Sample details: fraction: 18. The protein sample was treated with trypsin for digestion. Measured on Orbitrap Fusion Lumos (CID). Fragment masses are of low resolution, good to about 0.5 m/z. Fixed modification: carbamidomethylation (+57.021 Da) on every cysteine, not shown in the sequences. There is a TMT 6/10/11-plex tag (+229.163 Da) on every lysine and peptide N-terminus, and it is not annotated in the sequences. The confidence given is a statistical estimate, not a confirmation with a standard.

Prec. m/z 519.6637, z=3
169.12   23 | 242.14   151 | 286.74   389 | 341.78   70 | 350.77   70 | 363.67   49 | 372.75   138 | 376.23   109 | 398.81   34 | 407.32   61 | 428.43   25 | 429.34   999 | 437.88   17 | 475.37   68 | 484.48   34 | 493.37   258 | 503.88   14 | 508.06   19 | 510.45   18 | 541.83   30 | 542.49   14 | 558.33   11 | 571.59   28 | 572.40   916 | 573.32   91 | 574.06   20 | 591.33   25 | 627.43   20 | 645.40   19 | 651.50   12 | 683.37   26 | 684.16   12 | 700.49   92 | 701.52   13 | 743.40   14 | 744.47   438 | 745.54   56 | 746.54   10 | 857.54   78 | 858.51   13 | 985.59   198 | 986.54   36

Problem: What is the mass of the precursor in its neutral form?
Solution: In daltons, 1555.969, from (m/z − 1.00728) × 3.

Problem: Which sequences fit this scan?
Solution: VGTASVLQPVK
How sure: very high

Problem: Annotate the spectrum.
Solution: 286.74 = y3^2+ | 350.77 = y4^2+ | 363.67 = b6-H2O^2+ | 372.75 = b6^2+ | 376.23 = y1 | 407.32 = y5^2+ | 429.34 = b7^2+ | 475.37 = y2 | 484.48 = b8-H2O^2+ | 493.37 = b8^2+ | 541.83 = b9^2+ | 558.33 = b4 | 572.40 = y3 | 573.32 = y3 13C | 591.33 = b10^2+ | 645.40 = b5 | 683.37 = y4-NH3 | 700.49 = y4 | 701.52 = y4 13C | 744.47 = b6 | 745.54 = b6 13C | 857.54 = b7 | 858.51 = b7 13C | 985.59 = b8 | 986.54 = b8 13C

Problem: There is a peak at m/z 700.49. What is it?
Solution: Ion y4 is the peak at m/z 700.49: the last 4 residues (QPVK), charge 1+.

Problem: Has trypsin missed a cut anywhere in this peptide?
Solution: Missed cleavages: none.

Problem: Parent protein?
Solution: Transcriptional regulator QRICH1 (QRICH1, Q2TAL8), residues 236 to 246.

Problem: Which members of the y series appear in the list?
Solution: y1, y2, y3, y4 and y5.